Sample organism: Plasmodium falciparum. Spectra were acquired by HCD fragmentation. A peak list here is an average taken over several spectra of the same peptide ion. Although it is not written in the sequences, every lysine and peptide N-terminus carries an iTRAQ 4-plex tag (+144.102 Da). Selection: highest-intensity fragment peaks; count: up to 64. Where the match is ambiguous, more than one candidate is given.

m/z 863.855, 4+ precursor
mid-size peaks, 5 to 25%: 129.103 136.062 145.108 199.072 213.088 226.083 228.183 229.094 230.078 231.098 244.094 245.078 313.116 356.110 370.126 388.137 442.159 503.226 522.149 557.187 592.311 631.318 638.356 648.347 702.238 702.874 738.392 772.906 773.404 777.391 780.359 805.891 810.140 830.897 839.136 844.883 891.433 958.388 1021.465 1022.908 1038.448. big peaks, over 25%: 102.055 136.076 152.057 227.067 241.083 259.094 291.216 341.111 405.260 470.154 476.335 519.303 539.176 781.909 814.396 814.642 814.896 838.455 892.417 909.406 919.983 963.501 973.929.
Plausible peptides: not identified